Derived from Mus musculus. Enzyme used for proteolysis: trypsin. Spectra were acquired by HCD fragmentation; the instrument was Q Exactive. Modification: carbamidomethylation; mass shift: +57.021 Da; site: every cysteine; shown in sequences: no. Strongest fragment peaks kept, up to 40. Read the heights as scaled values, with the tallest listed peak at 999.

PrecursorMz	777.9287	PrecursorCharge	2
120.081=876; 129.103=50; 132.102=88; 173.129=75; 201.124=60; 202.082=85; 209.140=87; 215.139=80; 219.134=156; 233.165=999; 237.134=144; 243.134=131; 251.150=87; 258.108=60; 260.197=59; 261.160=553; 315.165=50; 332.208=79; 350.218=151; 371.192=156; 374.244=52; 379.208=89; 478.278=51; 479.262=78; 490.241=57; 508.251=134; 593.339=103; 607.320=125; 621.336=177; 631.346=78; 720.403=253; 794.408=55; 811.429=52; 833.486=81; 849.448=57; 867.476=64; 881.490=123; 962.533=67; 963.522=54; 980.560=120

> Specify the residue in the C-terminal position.
Residue: leucine or isoleucine (L/I).

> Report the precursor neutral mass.
1553.843 Da = 2 × (m/z − 1.00728).

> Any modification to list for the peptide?
No modifications to list.

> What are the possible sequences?
- LFLEQIHVLENSL [99%]

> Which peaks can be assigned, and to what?
120.081 (imm F), 132.102 (y1), 201.124 (y2-H2O), 202.082 (internal NS), 209.140 (internal HV-CO), 215.139 (internal LE-CO), 219.134 (y2), 233.165 (a2), 237.134 (internal HV), 243.134 (internal LE), 251.150 (internal IH), 258.108 (internal EQ), 261.160 (b2), 315.165 (y3-H2O), 350.218 (internal IHV), 371.192 (internal LEQ), 374.244 (b3), 379.208 (internal QIH), 478.278 (internal QIHV), 479.262 (internal HVLE), 508.251 (internal EQIH), 631.346 (b5), 794.408 (y7-NH3), 811.429 (y7), 881.490 (b7), 963.522 (b8-NH3), 980.560 (b8)

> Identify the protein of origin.
Major urinary protein 11 (Mup11, P04938), residues 59 to 71; the same sequence is also encoded elsewhere (other genes: 10).

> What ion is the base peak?
m/z 233.165 represents a2, namely the first 2 residues (LF), charge 1+, minus CO.